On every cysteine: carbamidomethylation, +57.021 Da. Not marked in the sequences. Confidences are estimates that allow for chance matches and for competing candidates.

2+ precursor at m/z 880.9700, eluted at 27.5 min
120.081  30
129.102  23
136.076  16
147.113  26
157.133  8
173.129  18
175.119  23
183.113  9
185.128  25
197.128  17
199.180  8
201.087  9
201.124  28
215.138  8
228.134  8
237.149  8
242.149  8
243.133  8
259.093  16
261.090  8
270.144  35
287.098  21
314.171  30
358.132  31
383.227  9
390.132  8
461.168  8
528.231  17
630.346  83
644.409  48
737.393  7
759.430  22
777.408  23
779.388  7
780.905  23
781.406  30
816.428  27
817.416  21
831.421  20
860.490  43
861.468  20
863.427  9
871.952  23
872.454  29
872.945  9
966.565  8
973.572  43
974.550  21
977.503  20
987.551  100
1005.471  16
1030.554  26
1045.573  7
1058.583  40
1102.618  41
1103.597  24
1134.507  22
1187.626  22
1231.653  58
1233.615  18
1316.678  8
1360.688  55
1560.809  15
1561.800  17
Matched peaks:
m/z 147.113: y1 +K
m/z 644.409: y5
m/z 759.430: y6 +D
m/z 860.490: y7 +T
m/z 973.572: y8 +L
m/z 1102.618: y9 +E
m/z 1231.653: y10 +E
m/z 1360.688: y11 +E
m/z 737.393: y12++ +L
m/z 1560.809: y13 +S
m/z 780.905: y13++
m/z 831.421: y14++ +T
m/z 201.124: b2 +VT
m/z 129.102: y1-H2O
m/z 183.113: b2-H2O
m/z 270.144: b3-H2O
m/z 383.227: b4-H2O
m/z 173.129: a2
m/z 871.952: parent-H2O++
m/z 872.454: parent-NH3++
m/z 781.406: y13++ isotope
m/z 1561.800: y13 isotope
Shortlist:
1) VTSLEEELTDLRVEK: confident
Mods: none
Theoretical neutral mass: 1759.9204 Da
Cleavages seen: 11 of 14
Protein match: FK506-binding protein 15 (FKBP15, Q5T1M5)
Measured neutral mass: 1759.925 Da

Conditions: This sample is of Homo sapiens origin. Sample details: run type: fraction series; strain: HEK293; material: cells; fraction: 07. Protease: trypsin. Ions fragmented via HCD.